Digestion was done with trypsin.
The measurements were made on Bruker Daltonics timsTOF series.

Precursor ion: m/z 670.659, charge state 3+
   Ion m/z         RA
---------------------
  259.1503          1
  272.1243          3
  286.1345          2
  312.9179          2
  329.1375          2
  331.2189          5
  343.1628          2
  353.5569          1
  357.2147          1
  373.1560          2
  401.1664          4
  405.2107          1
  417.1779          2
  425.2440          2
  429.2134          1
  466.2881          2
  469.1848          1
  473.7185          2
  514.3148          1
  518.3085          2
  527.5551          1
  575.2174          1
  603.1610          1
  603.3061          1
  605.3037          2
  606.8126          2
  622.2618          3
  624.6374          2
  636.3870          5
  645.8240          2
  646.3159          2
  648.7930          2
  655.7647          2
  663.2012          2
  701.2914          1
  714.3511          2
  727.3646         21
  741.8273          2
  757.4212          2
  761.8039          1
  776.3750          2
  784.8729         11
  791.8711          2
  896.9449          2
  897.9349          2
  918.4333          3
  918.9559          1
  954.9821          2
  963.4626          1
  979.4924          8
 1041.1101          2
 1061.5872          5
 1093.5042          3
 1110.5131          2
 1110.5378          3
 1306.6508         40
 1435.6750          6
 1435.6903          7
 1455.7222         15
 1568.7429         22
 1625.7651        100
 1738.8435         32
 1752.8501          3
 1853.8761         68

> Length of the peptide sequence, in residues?
Residues: 18.

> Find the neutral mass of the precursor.
From (m/z − 1.00728) × 3 we get 2008.955 Da.

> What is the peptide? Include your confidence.
GVDLGDFPVMTFAEAERR, probability 99%

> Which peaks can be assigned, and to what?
[(272.1243, "b3+"), (331.2189, "y2+"), (401.1664, "internal-DLGD"), (417.1779, "internal-GDFP"), (429.2134, "internal-PVMT"), (605.3037, "y10++"), (714.3511, "y6-NH3+"), (727.3646, "y12++"), (784.8729, "y13++"), (918.4333, "b17++"), (979.4924, "y8+"), (1093.5042, "y9-NH3+"), (1110.5378, "y9+"), (1306.6508, "y11+"), (1568.7429, "y13+"), (1625.7651, "y14+"), (1738.8435, "y15+"), (1853.8761, "y16+")]

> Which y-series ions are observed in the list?
y2, y8, y9, y10, y11, y12, y13, y14, y15 and y16.

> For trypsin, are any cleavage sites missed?
1 left uncut: after R17.